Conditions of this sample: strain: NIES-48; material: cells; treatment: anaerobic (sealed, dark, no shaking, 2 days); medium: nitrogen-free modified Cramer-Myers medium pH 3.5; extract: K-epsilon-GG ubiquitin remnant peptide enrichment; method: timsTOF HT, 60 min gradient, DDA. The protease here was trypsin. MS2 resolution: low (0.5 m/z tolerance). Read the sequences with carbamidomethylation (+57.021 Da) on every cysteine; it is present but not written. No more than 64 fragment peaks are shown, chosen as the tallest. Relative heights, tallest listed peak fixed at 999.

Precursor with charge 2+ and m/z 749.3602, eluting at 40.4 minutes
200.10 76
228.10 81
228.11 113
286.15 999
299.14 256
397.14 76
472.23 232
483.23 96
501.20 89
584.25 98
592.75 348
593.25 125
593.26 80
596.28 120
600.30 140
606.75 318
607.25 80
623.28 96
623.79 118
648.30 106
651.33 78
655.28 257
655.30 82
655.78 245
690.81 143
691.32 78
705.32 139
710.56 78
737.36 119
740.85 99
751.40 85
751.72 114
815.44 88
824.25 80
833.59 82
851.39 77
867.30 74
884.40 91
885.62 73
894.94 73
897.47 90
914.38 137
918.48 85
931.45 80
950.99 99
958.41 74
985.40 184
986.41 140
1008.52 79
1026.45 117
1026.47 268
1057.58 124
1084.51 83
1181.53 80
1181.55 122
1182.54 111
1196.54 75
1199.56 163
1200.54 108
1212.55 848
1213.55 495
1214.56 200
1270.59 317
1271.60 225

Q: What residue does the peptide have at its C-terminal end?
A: Alanine, A.

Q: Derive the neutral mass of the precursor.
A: Result 1496.706 Da; calc: (m/z − 1.00728) × 2.

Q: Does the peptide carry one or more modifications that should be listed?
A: Yes - oxidation on M7.

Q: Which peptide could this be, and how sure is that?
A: NIADSIM(ox)HQWPVA
Reliability: 99%

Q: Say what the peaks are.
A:
y3+ 286.15
b10+ 1212.55
b10+ M+1 1213.55
b10++ 606.75
y11+ 1270.59
b9+ 1026.47
b11++ 655.28
b3+ 299.14
y4+ 472.23
y11+ M+1 1271.60
y10+ 1199.56
y5+ 600.30
y10-H2O+ 1181.55
b6-H2O+ 596.28
y6+ 737.36
b2+ 228.11
y10+ M+1 1200.54
b5-H2O+ 483.23
y7+ 884.40
b5+ 501.20
y9+ 1084.51
b9-H2O+ 1008.52
a2+ 200.10
b4-NH3+ 397.14
y7-NH3+ 867.30

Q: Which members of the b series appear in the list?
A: b2, b3, b5, b9, b10 and b11.

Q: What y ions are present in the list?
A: y3, y4, y5, y6, y7, y9, y10 and y11.

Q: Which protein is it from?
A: Light-harvesting complex I LH38 proteins (P08976), residues 166 to 178 (shared; other genes: 3).

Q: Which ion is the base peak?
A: The ion y3+ accounts for m/z 286.15: the last 3 residues (PVA), charge 1+.